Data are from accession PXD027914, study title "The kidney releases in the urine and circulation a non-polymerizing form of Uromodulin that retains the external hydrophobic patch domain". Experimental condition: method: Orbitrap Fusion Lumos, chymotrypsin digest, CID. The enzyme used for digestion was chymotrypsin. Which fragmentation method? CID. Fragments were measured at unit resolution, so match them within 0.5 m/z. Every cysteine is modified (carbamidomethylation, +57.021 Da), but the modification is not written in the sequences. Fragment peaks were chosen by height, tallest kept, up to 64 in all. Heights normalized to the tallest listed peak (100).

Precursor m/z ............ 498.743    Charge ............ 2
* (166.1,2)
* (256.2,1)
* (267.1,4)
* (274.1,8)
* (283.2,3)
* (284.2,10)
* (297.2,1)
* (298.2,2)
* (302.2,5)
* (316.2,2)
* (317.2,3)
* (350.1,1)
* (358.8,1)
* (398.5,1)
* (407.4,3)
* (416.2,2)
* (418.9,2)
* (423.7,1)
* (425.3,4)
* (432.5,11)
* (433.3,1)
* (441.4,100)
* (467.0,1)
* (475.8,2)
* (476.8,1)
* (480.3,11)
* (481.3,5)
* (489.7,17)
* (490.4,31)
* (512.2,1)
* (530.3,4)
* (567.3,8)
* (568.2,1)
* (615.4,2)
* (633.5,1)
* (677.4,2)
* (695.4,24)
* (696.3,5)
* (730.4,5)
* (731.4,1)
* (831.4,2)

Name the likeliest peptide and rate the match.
{"DWKKGDTF": "99%"}

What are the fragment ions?
y1 166.1; y2 267.1; a2 274.1; b2-H2O or y5^2 284.2; b2 302.2; b7^2 416.2; y7^2 441.4; parent-H2O^2 489.7; a4 530.3; y5 567.3; y5+i 568.2; y6-H2O 677.4; y6 695.4; y6+i 696.3; b6 730.4; b6+i 731.4; b7 831.4

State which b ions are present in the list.
b2, b6 and b7.

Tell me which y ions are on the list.
y1, y2, y5, y6 and y7.